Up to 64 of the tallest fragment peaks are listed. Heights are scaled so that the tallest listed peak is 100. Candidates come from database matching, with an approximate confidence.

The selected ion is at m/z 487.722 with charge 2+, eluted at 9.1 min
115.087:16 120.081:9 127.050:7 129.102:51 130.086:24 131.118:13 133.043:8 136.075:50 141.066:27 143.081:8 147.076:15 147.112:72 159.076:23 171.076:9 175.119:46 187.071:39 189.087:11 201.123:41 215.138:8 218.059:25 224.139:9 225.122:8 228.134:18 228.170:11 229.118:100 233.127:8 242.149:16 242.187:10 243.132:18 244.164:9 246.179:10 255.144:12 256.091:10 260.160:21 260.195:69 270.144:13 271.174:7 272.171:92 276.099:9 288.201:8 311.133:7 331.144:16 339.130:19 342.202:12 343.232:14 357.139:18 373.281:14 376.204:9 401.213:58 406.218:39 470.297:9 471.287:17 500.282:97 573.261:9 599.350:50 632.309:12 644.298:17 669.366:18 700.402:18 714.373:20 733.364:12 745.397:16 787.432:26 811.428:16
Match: C(cam)GIAGDPER
Confidence: 0.90
PTMs: carbamidomethylation on C1
Theoretical neutral mass: 973.4287 Da
Bonds covered: 5 of 8
Neutral mass: 973.429 Da
Order not fixed by the main ion series: C1-G2, G5-D6, P7-E8
Fragment matches:
115.087 16 ?
120.081 9 ?
127.050 7 ?
129.102 51 ?
130.086 24 ?
131.118 13 ?
133.043 8 a1
136.075 50 ?
141.066 27 ?
143.081 8 ?
147.076 15 ?
147.112 72 ?
159.076 23 ?
171.076 9 ?
175.119 46 y1
187.071 39 ?
189.087 11 ?
201.123 41 ?
215.138 8 ?
218.059 25 b2
224.139 9 ?
225.122 8 ?
228.134 18 ?
228.170 11 ?
229.118 100 ?
233.127 8 ?
242.149 16 ?
242.187 10 ?
243.132 18 ?
244.164 9 ?
246.179 10 ?
255.144 12 ?
256.091 10 ?
260.160 21 ?
260.195 69 ?
270.144 13 ?
271.174 7 ?
272.171 92 ?
276.099 9 ?
288.201 8 ?
311.133 7 ?
331.144 16 b3
339.130 19 ?
342.202 12 ?
343.232 14 ?
357.139 18 ?
373.281 14 ?
376.204 9 ?
401.213 58 y3
406.218 39 ?
470.297 9 ?
471.287 17 ?
500.282 97 ?
573.261 9 y5
599.350 50 ?
632.309 12 ?
644.298 17 y6
669.366 18 ?
700.402 18 ?
714.373 20 ?
733.364 12 ?
745.397 16 ?
787.432 26 ?
811.428 16 ?

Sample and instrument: Biological source: Arabidopsis thaliana. Peptides were produced with trypsin as the protease. MS2 spectra: HCD, acquired on LTQ.